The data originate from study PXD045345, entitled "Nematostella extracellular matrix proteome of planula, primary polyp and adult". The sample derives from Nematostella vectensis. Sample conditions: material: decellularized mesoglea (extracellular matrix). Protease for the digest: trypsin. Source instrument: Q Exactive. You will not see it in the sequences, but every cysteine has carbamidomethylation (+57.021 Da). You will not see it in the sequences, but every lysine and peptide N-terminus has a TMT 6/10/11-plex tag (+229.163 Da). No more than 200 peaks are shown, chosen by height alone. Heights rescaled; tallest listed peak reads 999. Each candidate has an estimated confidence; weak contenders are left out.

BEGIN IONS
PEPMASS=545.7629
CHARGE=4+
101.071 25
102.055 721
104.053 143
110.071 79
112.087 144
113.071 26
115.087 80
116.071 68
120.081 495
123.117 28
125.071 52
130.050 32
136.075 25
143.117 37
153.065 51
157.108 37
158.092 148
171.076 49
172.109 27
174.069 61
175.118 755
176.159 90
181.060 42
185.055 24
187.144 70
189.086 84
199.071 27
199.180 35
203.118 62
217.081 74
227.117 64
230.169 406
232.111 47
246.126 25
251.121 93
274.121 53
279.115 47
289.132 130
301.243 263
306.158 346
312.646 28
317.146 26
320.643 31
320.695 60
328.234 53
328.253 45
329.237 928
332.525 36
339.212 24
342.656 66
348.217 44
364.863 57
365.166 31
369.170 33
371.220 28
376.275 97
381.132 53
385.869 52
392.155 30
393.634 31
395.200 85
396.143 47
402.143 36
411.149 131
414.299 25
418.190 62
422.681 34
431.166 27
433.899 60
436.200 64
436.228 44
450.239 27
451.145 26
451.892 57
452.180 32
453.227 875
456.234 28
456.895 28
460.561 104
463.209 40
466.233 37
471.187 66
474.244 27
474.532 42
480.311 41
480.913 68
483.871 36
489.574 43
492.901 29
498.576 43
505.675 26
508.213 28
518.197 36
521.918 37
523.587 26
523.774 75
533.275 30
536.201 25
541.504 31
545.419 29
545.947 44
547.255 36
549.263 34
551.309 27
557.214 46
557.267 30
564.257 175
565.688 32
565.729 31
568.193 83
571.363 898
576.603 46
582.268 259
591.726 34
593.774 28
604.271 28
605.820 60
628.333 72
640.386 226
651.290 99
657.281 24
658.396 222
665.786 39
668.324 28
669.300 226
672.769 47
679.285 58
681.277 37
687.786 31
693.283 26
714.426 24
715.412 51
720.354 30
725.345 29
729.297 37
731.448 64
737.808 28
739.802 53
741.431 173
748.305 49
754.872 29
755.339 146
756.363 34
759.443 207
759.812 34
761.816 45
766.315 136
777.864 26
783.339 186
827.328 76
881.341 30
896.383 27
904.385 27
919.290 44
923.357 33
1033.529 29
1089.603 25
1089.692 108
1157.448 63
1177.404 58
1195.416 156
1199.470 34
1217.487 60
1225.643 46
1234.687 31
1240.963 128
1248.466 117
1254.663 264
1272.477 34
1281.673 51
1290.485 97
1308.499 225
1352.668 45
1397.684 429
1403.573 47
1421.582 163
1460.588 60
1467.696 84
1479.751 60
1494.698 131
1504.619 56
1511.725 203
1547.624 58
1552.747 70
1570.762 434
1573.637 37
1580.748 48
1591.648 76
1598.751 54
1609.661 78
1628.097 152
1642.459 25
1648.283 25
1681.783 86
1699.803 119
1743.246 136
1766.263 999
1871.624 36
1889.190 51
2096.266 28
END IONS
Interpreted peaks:
329.237  b1
571.363  b3
453.227  y3
175.118  y1
102.055  imm(E)
120.081  imm(F)
1570.762  a12
1397.684  b10
230.169  intact tag
306.158  y2
301.243  a1
582.268  y4
640.386  b4-H2O
669.300  y5
1308.499  y10
658.396  b4
759.443  b5
1511.725  b11
783.339  y6
564.257  y4-H2O
741.431  b5-H2O
1421.582  y11
1195.416  y9
158.092  y1-NH3
112.087  imm(R-NH3)
104.053  imm(M)
766.315  y6-NH3
1494.698  b11-NH3
289.132  y2-NH3
651.290  y5-H2O
1290.485  y10-H2O
251.121  int(FM-CO)
189.086  int(ST)
1609.661  y13
1591.648  y13-H2O
217.081  int(ES)
227.117  y3 2+
436.200  y3-NH3
731.448  a5
1177.404  y9-H2O
1504.619  y12-H2O
1598.751  b12
274.121  int(LC)
171.076  int(ST-H2O)
1580.748  b12-H2O
279.115  int(FM)
1403.573  y11-H2O
761.816  y12 2+
919.290  y7-NH3
157.108  y1-H2O
518.197  y8 2+
541.504  parent-NH3 4+
199.071  int(ES-H2O)
246.126  int(LC-CO)
Sequence: VLESTILCVDNSEFMR, carrying a potassium ion in place of a proton (+37.956 Da) at an undetermined site - 90%
Neutral mass: 2179.022 Da